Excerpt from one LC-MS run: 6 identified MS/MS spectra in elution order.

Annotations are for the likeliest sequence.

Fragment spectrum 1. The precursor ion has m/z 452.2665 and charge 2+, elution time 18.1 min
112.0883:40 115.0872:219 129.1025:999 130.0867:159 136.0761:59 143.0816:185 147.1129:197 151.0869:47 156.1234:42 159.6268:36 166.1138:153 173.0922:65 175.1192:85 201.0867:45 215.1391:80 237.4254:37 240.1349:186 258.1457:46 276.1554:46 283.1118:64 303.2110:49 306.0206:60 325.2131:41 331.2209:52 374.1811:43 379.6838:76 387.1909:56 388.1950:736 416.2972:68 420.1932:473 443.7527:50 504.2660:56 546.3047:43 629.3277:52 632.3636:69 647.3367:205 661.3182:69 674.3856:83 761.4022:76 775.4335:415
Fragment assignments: 112.0883: Imm-R-17 | 129.1025: y(1)-18 | 130.0867: y(1)-17 | 147.1129: y(1) | 303.2110: y(2) | 416.2972: y(3) | 443.7527: parent-17^2 | 674.3856: y(5) | 775.4335: y(6)
Rank 1: KTEELRK
ID confidence: firm
Elemental formula: C38H70N12O13; Bonds covered: 5 of 6; Observed mass: 902.518 Da

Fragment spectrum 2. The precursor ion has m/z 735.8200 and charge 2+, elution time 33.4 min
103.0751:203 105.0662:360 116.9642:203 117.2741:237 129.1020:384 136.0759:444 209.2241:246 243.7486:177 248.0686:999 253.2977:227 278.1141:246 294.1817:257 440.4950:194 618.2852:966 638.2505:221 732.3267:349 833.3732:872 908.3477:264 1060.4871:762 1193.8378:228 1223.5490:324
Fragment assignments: 136.0759: Imm-Y | 248.0686: b(2) | 278.1141: internal YN | 618.2852: y(6) | 638.2505: b(5) | 732.3267: y(7) | 833.3732: y(8) | 1060.4871: y(10) | 1223.5490: y(11)
Rank 1: SC[Carbamidomethyl]YNLTNPSDSGR
ID confidence: good
Elemental formula: C58H91N19O24S; Bonds covered: 5 of 12; Observed mass: 1469.625 Da

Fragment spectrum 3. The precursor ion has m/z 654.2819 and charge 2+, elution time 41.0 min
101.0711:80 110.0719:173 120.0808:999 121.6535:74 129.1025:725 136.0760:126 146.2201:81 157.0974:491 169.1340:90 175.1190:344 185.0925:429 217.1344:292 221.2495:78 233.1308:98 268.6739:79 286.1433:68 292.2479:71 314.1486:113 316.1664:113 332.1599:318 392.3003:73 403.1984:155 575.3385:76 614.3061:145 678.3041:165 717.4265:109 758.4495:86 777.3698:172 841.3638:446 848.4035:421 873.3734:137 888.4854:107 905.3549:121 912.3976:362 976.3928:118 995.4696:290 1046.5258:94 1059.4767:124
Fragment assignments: 120.0808: Imm-F | 136.0760: Imm-Y | 157.0974: a(2) | 175.1190: y(1) | 185.0925: b(2) | 314.1486: b(3)-18 | 316.1664: internal PFA | 332.1599: b(3) | 403.1984: b(4) | 678.3041: y(5)-64 | 841.3638: y(6)-64 | 905.3549: y(6) | 976.3928: y(7) | 1059.4767: y(8)-64
Rank 1: SPFAYC[Carbamidomethyl]M[Oxidation]M[Oxidation]IR
ID confidence: good
Elemental formula: C56H86N14O16S3; Bonds covered: 4 of 9; Observed mass: 1306.549 Da

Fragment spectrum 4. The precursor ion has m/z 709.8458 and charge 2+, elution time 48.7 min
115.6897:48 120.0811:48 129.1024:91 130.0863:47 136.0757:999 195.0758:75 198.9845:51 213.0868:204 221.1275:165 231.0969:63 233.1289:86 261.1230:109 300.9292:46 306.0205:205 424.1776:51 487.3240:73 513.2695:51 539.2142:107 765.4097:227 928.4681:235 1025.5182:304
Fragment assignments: 129.1024: y(1)-18 | 130.0863: y(1)-17 | 136.0757: Imm-Y | 213.0868: b(2)-18 | 231.0969: b(2) | 233.1289: internal YP-28 | 261.1230: internal YP | 487.3240: y(4) | 513.2695: y(8)^2 | 539.2142: internal PYYD | 765.4097: y(6) | 928.4681: y(7) | 1025.5182: y(8)
Rank 1: ETYPYYDLQVK
ID confidence: firm
Elemental formula: C67H95N13O21; Bonds covered: 5 of 10; Observed mass: 1417.677 Da

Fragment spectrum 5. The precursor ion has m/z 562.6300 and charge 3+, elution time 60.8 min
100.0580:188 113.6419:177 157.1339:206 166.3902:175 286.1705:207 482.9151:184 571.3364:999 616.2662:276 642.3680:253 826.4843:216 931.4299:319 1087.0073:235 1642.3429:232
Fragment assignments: 286.1705: y(4)^2 | 571.3364: y(4) | 616.2662: b(6) | 642.3680: y(5) | 826.4843: y(7) | 931.4299: b(9)
Rank 1: TDARGDIMAIAPWIR
ID confidence: good
Elemental formula: C74H120N22O21S; Bonds covered: 5 of 14; Observed mass: 1684.868 Da

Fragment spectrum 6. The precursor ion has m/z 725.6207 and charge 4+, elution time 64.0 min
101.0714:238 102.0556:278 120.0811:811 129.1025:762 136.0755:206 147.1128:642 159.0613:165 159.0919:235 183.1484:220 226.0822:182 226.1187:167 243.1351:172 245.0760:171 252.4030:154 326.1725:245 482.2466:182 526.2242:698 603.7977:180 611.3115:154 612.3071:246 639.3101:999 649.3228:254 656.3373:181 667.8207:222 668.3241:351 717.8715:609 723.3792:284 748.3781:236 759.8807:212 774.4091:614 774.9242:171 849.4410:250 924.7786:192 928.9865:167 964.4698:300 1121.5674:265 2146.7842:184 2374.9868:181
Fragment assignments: 101.0714: a(1) | 102.0556: Imm-E | 129.1025: y(1)-18 | 147.1128: y(1) | 243.1351: internal LE | 245.0760: internal DE | 326.1725: internal PID | 482.2466: b(8)-18^2 | 526.2242: b(4)-17 | 603.7977: b(10)-18^2 | 639.3101: b(5)-17 | 649.3228: y(5) | 656.3373: b(5) | 667.8207: b(11)-18^2 | 668.3241: b(11)-18^2+i | 717.8715: y(12)^2 | 759.8807: b(13)-18^2 | 774.4091: y(13)^2 | 849.4410: b(7)-17 | 964.4698: b(8)-17 | 1121.5674: y(9)
Rank 1: QEERLPIDENQLALEMNKVMELEK
ID confidence: good
Elemental formula: C123H207N33O43S2; Bonds covered: 6 of 23; Observed mass: 2898.454 Da

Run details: Taxonomy: Homo sapiens. Conditions of this sample: run type: fraction series; material: kidney cortex biopsy, pooled; fraction: gel slice 08. The protease here was trypsin. Data acquired on Q Exactive HF.